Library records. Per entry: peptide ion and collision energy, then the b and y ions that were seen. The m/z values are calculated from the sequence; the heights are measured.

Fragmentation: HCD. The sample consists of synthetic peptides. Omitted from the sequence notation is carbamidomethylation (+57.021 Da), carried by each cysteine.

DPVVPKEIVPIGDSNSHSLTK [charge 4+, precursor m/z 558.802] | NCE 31
147.113	10	y1+
213.087	8	b2+
248.160	10	y2+
293.171	1	y5++
312.155	27	b3+
336.687	1	y6++
361.245	2	y3+
393.709	1	y7++
411.224	16	b4+
419.214	55	y12+++
437.225	6	y8++
439.753	6	b8++
448.277	6	y4+
452.237	1	y13+++
489.287	2	b9++
494.738	3	y9++
523.249	37	y10++
575.644	2	y16+++
579.791	20	y11++
607.995	10	y17+++
628.318	100	y12++
636.372	1	b6+
641.018	3	y18+++
662.349	1	b19+++
672.367	4	y6+
674.041	1	y19+++
677.852	5	y13++
734.394	1	y14++
765.414	8	b7+
786.410	3	y7+
798.915	1	y15++
862.963	1	y16++
873.442	5	y8+
878.498	24	b8+
911.489	1	y17++
977.567	8	b9+
988.469	2	y9+
1045.491	23	y10+
1158.575	4	y11+
1255.628	2	y12+

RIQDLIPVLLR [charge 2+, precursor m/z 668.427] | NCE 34
175.119	72	y1+
270.192	3	b2+
288.203	6	y2+
313.685	1	b5++
370.227	4	b6++
398.251	4	b3+
401.287	4	y3+
418.753	10	b7++
468.287	3	b8++
513.278	98	b4+
524.829	4	b9++
581.371	1	b10++
597.408	27	y5+
626.362	20	b5+
710.492	12	y6+
739.446	56	b6+
823.576	100	y7+
935.567	38	b8+
938.603	15	y8+
1048.651	33	b9+
1066.662	20	y9+
1161.735	29	b10+
1179.746	26	y10+

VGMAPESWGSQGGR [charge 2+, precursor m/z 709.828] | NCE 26
175.119	4	y1+
288.138	29	b3+
289.162	1	y3+
359.175	20	b4+
417.220	1	y4+
504.252	2	y5+
530.744	56	y10++
561.274	13	y6+
566.263	16	y11++
585.270	1	b6+
631.783	1	y12++
660.294	2	y13++
747.353	11	y7+
834.385	12	y8+
858.381	2	b8+
963.428	5	y9+
1060.481	100	y10+
1131.518	8	y11+
1319.580	1	y13+

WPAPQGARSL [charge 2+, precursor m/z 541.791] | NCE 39
132.102	60	y1+
219.134	14	y2+
284.139	13	b2+
355.176	34	b3+
364.706	36	y7++
503.294	42	y5+
631.352	26	y6+
728.405	100	y7+
799.442	32	y8+
896.495	37	y9+

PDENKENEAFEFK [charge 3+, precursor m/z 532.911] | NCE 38
147.113	77	y1+
213.087	40	b2+
294.181	100	y2+
342.130	20	b3+
357.159	4	b6++
414.180	7	b7++
423.224	18	y3+
456.173	18	b4+
478.701	5	b8++
514.220	8	b9++
570.292	31	y4+
571.280	15	y9++
584.267	9	b5+
628.301	5	y10++
641.329	32	y5+
713.310	7	b6+
750.336	7	y12++
770.372	16	y6+
884.415	22	y7+
956.396	4	b8+
1013.457	24	y8+
1027.433	7	b9+
1141.552	6	y9+

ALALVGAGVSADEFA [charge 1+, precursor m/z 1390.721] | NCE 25
256.166	2	b3+
369.250	9	b4+
468.318	16	b5+
481.193	1	y4+
525.340	8	b6+
552.230	2	y5+
596.377	25	b7+
639.262	7	y6+
653.398	49	b8+
738.330	6	y7+
752.466	100	b9+
795.352	35	y8+
839.499	29	b10+
866.389	18	y9+
910.536	12	b11+
923.411	94	y10+
1022.479	28	y11+
1025.563	26	b12+
1135.563	14	y12+
1154.605	57	b13+
1206.600	8	y13+
1301.674	59	b14+

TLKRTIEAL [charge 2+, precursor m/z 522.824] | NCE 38
132.102	72	y1+
203.139	41	y2+
215.139	27	b2+
250.171	1	b4++
300.695	3	b5++
343.234	50	b3+
357.237	7	b6++
415.758	5	y7++
421.758	14	b7++
457.277	11	b8++
472.300	5	y8++
499.335	25	b4+
600.383	25	b5+
702.414	25	y6+
713.467	20	b6+
830.509	100	y7+
842.509	75	b7+
913.547	25	b8+
943.594	10	y8+